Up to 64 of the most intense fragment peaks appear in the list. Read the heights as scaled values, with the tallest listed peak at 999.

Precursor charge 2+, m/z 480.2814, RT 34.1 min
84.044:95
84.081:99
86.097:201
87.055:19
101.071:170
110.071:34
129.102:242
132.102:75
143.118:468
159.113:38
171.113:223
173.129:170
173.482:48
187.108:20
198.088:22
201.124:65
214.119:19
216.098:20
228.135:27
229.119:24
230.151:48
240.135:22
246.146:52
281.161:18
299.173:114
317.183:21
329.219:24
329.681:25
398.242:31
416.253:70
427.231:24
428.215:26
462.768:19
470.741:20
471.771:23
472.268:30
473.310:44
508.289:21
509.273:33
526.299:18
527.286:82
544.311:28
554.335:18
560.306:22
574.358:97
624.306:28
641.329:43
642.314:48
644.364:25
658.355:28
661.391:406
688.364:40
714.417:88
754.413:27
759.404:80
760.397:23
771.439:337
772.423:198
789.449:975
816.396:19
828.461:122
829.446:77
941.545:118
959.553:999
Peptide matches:
* AVQSTKVNL: 99%
Mods: none
Chemical formula: C41H74N12O14
Error: +3.6 ppm
Intensity explained: 77%
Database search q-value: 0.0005
Order not shown by the fragments: A1-V2, K6-V7
Peak identities:
imm(Q-NH3)	84.044
imm(K-NH3)	84.081
imm(L/I)	86.097
imm(N)	87.055
imm(Q)	101.071
y1	132.102
a2	143.118
b2	171.113
internal QS-H2O	198.088
internal VN	214.119
internal QS	216.098
y2-H2O	228.135
y2-NH3	229.119
internal TK	230.151
y2	246.146
b3-H2O	281.161
b3	299.173
internal STK	317.183
internal TKV	329.219
internal STKV	416.253
p-NH3++	471.771
y4	473.310
y5	574.358
y6-NH3	644.364
y6	661.391
b7	714.417
y7-H2O	771.439
y7-NH3	772.423
y7	789.449
b8	828.461
p	959.553

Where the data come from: Biological source: Homo sapiens. Conditions of this sample: run type: fraction series; strain: SK-N-MC expressing HLA-A*02:01; material: cells; health: Ewing sarcoma; treatment: untreated; extract: HLA class I peptides (bb7.2 immunoprecipitation); fraction: 3. Enzyme field: none; sample not digested. Mass spectrometer used: Orbitrap Fusion.